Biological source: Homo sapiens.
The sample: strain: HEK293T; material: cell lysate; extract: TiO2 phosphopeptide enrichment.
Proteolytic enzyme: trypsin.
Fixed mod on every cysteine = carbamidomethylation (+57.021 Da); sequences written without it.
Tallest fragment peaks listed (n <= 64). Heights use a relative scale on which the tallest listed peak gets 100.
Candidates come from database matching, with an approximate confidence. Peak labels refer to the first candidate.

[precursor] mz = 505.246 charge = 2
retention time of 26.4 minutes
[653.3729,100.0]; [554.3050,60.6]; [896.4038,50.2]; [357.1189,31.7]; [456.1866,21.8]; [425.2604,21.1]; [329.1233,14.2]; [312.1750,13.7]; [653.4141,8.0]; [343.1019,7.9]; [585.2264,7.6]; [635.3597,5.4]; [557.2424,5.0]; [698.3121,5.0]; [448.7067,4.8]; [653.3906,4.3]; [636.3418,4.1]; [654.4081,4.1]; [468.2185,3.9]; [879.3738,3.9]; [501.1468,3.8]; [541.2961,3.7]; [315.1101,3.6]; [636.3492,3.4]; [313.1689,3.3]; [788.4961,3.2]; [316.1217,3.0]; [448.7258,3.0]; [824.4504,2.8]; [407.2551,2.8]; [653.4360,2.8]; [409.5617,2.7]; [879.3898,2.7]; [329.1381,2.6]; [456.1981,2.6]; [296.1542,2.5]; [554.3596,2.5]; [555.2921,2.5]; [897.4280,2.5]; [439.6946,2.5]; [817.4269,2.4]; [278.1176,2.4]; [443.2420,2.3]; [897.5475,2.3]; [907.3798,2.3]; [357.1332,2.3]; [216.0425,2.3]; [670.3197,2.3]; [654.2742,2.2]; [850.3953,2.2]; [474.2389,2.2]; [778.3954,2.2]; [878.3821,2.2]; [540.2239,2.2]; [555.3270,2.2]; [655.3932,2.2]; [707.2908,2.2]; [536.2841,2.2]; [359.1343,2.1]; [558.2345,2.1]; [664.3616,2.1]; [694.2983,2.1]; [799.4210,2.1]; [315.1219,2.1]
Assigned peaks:
  216.04 imm. Y(ph)
  312.18 y2
  315.11 internal-Y[Phospho]V-28
  329.12 a2
  343.10 internal-Y[Phospho]V
  357.12 b2
  425.26 y3
  439.69 y6-18^2
  448.71 y6^2
  456.19 b3
  536.28 y4-18
  554.31 y4
  585.23 b4
  635.36 y5-18
  636.35 y5-17
  653.37 y5
  670.32 a5
  698.31 b5
  878.38 y6-18
  879.37 y6-17
  896.40 y6
Likeliest peptide: LY[Phospho]VELHR
Probability correct: 99%
Alternative assignments: none in contention
Modifications: phosphorylation on Y2 | Share of listed intensity explained: 75% | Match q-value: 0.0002 | Protein match: UBX domain-containing protein 1 (UBXN1, Q04323) | Location: 241-247 | Measured neutral mass: 1008.477 Da | Residues the ladder does not order: H6-R7